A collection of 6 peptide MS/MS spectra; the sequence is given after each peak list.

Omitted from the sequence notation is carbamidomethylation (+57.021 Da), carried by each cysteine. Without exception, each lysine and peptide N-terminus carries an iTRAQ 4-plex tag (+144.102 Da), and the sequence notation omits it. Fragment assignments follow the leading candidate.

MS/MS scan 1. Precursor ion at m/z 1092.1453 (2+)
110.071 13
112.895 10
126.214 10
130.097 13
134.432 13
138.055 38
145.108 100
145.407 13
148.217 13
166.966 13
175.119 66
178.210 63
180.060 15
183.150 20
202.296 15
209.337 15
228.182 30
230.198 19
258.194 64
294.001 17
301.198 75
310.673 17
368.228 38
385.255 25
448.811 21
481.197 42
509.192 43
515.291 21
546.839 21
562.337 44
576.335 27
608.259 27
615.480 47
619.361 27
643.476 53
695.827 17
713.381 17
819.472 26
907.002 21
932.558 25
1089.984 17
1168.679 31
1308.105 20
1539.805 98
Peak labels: 110.07 immonium H | 145.11 whole tag | 175.12 y1 | 230.20 a1 | 258.19 b1 | 368.23 y3-NH3 | 385.26 y3 | 509.19 int(PCNH) | 515.29 y4-NH3 | 576.34 y10-NH3++ | 608.26 int(PCNHV) | 615.48 a3 | 619.36 y5 | 643.48 b3 | 819.47 y7 | 932.56 y8 | 1168.68 y10 | 1539.81 y13
Proposed sequence: IIKPCNHVLSLSFPIR as its M+1 isotope (confident, 99%)

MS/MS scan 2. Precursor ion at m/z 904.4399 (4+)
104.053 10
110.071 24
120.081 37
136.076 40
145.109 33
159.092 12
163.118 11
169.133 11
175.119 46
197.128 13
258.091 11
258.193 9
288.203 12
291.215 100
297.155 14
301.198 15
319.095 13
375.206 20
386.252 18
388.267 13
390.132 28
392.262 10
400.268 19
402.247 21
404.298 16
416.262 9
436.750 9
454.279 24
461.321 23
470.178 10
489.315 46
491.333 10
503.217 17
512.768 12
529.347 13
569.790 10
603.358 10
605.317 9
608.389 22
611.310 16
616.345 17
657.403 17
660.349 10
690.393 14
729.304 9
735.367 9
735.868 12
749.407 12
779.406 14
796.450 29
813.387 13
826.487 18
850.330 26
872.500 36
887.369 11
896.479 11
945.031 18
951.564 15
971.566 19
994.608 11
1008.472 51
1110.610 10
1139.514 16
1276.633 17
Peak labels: 104.05 immonium M | 136.08 immonium Y | 145.11 whole tag | 291.22 y1 | 301.20 b2 | 392.26 y2 | 400.27 b3 | 489.32 y3 | 603.36 y4 | 616.35 b5 | 690.39 y5 | 779.41 b6 | 1008.47 b8 | 1139.51 b9
Proposed sequence: GVVSEYNDMVTELCSGPCVAIEIQQSNPTK as its M+1 isotope (probable, 85%)

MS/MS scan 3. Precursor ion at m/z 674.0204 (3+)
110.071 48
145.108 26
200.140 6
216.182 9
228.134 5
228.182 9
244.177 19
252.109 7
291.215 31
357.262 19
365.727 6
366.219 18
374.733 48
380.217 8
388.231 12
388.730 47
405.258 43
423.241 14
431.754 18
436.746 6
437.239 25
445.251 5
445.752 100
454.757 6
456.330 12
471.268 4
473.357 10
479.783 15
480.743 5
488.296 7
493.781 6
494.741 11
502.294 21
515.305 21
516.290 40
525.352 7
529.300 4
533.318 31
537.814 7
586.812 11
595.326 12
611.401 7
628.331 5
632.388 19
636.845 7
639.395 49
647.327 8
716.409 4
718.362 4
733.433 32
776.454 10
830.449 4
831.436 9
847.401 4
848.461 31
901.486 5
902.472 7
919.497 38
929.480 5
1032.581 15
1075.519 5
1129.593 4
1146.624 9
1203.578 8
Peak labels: 110.07 immonium H | 145.11 whole tag | 200.14 int(NL-CO) | 216.18 a1 | 228.13 int(NL) | 244.18 b1 | 252.11 int(NH) | 291.22 y1 | 357.26 b2 | 388.23 y2-NH3 | 388.73 b6-H3PO4++ | 405.26 y2 | 445.75 b7-H3PO4++ | 456.33 b3 | 494.74 b7++ | 502.29 b8-H3PO4++ | 515.31 y3-H2O | 516.29 y3-NH3 | 525.35 b4-H3PO4 | 533.32 y3 | 537.81 b9-H3PO4++ | 595.33 b10-H3PO4++ | 632.39 y4 | 639.40 b5-H3PO4 | 716.41 y5-NH3 | 733.43 y5 | 776.45 b6-H3PO4 | 830.45 y6-H2O | 831.44 y6-NH3 | 848.46 y6 | 901.49 y7-H2O | 902.47 y7-NH3 | 919.50 y7 | 1032.58 y8 | 1129.59 y9-NH3 | 1146.62 y9
Proposed sequence: VIVS[Phospho]NHNLADTVQNK (confident, 98%)

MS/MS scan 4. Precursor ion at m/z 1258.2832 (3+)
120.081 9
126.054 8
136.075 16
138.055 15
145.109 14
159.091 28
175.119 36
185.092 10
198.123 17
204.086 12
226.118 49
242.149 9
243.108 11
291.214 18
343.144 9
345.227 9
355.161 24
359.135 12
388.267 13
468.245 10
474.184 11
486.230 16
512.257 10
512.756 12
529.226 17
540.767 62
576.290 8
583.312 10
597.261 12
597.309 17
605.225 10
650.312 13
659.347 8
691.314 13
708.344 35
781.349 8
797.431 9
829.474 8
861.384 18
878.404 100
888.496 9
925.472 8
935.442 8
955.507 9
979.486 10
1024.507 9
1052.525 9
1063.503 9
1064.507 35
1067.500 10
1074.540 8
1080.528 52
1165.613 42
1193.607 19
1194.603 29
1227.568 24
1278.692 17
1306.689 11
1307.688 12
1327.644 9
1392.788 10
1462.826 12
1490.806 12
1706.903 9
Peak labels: 136.08 immonium Y | 145.11 whole tag | 159.09 immonium W | 175.12 y1 | 198.12 int(PQ-CO) | 226.12 int(PQ) | 242.15 int(AGI) | 243.11 int(GGQ) | 343.14 int(PMGG) | 355.16 int(PQE) | 359.14 int(GWD) | 474.18 int(PMGGM) | 512.26 b7++ | 512.76 b7++ M+1 | 540.77 b8++ | 576.29 b3-NH3 | 597.26 int(PQEGGQ) | 597.31 b9++ | 605.23 int(PMGGMM) | 650.31 y6 | 691.31 b4-NH3 | 708.34 b4 | 781.35 y7 | 861.38 y8-NH3 | 878.40 y8 | 935.44 b6-NH3 | 1052.53 a8 | 1063.50 b8-NH3 | 1064.51 y10 | 1080.53 b8 | 1165.61 a9 | 1193.61 b9 | 1194.60 b9 M+1 | 1227.57 y11 | 1278.69 a10 | 1306.69 b10 | 1307.69 b10 M+1 | 1462.83 a12 | 1490.81 b12
Proposed sequence: YREDLMAGIIIAGWDPQEGGQVYSVPMGGMMVR as its M+2 isotope (probable, 90%)

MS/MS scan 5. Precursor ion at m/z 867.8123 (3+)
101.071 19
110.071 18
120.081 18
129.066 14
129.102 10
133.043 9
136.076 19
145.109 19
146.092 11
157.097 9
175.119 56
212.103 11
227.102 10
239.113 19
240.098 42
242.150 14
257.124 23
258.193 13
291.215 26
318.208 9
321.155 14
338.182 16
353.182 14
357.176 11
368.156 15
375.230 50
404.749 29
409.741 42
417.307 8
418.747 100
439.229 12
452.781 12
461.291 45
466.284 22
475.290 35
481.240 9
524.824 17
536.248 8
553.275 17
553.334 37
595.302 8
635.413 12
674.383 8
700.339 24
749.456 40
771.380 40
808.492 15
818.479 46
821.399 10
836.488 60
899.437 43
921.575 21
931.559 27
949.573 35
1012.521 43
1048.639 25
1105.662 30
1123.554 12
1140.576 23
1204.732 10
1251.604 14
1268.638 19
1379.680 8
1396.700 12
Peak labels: 101.07 immonium Q | 120.08 immonium F | 129.10 int(VG-CO) | 136.08 immonium Y | 145.11 whole tag | 157.10 int(VG) | 175.12 y1 | 242.15 int(QL) | 257.12 int(QQ) | 318.21 b3++ | 321.16 y2-NH3 | 338.18 y2 | 375.23 b4++ | 409.74 b5-H2O++ | 417.31 b1 | 418.75 b5++ | 439.23 y3 | 466.28 b6-H2O++ | 475.29 b6++ | 524.82 b7++ | 536.25 y4-NH3 | 553.28 y4 | 553.33 b8++ | 635.41 b3 | 700.34 y5 | 749.46 b4 | 771.38 y6 | 808.49 a5 | 818.48 b5-H2O | 836.49 b5 | 899.44 y7 | 921.58 a6 | 931.56 b6-H2O | 949.57 b6 | 1012.52 y8 | 1048.64 b7 | 1105.66 b8 | 1123.55 y9-NH3 | 1140.58 y9 | 1204.73 b9 | 1251.60 y10-NH3 | 1268.64 y10 | 1379.68 y11-NH3 | 1396.70 y11
Proposed sequence: KFANSLVGVQQQLQAFNTYR as its M+1 isotope (confident, 99%)

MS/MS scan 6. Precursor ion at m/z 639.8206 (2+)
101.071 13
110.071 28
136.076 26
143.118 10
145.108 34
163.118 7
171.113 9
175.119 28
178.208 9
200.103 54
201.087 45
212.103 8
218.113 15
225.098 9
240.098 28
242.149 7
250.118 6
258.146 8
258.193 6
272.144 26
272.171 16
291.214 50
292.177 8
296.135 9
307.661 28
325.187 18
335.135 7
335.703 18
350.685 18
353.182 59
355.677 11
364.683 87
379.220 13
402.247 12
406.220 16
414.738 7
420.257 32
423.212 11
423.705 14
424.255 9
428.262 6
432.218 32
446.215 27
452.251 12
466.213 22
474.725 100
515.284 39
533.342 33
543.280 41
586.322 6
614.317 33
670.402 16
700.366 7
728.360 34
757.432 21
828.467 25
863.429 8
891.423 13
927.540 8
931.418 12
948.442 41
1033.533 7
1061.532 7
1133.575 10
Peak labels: 101.07 immonium Q | 110.07 immonium H | 136.08 immonium Y | 143.12 int(GL-CO) | 145.11 whole tag | 171.11 int(GL) | 200.10 y2-H2O | 201.09 y2-NH3 | 218.11 y2 | 242.15 int(LQ) | 292.18 b1 | 335.14 int(NYG) | 355.68 b5-H2O++ | 364.68 b5++ | 406.22 b2 | 446.22 b6++ | 466.21 b7-NH3++ | 474.73 b7++ | 515.28 a3 | 543.28 b3 | 586.32 a4 | 614.32 b4 | 700.37 a5 | 728.36 b5 | 863.43 a6 | 891.42 b6 | 931.42 b7-NH3 | 948.44 b7 | 1033.53 a8 | 1061.53 b8
Proposed sequence: FNHANYGLQA (confident, 99%)

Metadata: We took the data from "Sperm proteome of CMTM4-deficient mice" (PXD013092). The biological source of the sample is Mus musculus. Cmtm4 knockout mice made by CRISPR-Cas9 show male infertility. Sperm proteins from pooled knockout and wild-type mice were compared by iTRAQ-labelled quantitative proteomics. Sample conditions: material: sperm; itraq mix: Cmtm4 knockout and wild type. Enzyme: trypsin. MS used: Q Exactive.